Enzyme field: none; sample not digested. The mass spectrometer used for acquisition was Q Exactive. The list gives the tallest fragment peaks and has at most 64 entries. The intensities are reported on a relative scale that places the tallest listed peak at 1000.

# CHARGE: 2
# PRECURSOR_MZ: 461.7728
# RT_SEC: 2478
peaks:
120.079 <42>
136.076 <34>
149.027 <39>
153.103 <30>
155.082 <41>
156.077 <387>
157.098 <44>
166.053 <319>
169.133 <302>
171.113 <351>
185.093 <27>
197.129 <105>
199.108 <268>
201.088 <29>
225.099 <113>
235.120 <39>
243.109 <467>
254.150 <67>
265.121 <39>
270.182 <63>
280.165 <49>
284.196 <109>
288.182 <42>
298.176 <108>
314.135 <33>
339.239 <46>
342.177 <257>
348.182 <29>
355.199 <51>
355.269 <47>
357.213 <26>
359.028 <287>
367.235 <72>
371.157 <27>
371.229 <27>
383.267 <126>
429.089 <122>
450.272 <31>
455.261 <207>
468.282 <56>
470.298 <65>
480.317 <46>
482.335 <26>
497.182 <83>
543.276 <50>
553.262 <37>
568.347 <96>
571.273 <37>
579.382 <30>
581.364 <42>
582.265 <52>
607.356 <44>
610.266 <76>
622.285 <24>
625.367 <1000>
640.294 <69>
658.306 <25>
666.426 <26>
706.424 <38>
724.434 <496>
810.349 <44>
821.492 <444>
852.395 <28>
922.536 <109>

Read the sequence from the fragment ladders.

Since the precursor at m/z 461.7728 has charge 2+, its neutral mass is 921.531 Da.

Reading from the C-terminal end, the y series starts at water plus a proton (19.018):
y1 156.077: +137.059 = H
y2 243.109: +87.032 = S
y3 342.177: +99.068 = V
y4 455.261: +113.084 = L/I
y5 568.347: +113.086 = L/I
y6 625.367: +57.020 = G
y7 724.434: +99.067 = V
y8 821.492: +97.058 = P
From the end of the y ladder to the whole peptide (MH+): 101.05 = T

b series from the N-terminal end, starting value H+ (1.007):
b2 199.108: +198.101 = a gap, perhaps P + T
b3 298.176: +99.068 = V
b4 355.199: +57.023 = G
b5 468.282: +113.083 = L/I
b6 581.364: +113.082 = L/I
What is left from the last b ion to MH+ less water: 323.16 = an unread stretch

The matched sequence, TPVGLIVSH, has a theoretical mass of 921.528 Da. These steps cannot tell L from I.

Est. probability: 99%
What each peak is:
m/z 156.077: y1
m/z 243.109: y2
m/z 342.177: y3
m/z 455.261: y4
m/z 568.347: y5
m/z 625.367: y6
m/z 724.434: y7
m/z 821.492: y8
m/z 199.108: b2
m/z 298.176: b3
m/z 355.199: b4
m/z 468.282: b5
m/z 581.364: b6
m/z 225.099: y2-18
m/z 607.356: y6-18
m/z 706.424: y7-18
m/z 280.165: b3-18
m/z 450.272: b5-18
m/z 171.113: a2
m/z 270.182: a3
m/z 922.536: parent
m/z 157.098: int. VG
m/z 169.133: int. PV-28
m/z 197.129: int. PV
m/z 254.150: int. PVG
m/z 284.196: int. GLI
m/z 367.235: int. PVGL
m/z 383.267: int. VGLI
m/z 480.317: int. PVGLI
m/z 579.382: int. PVGLIV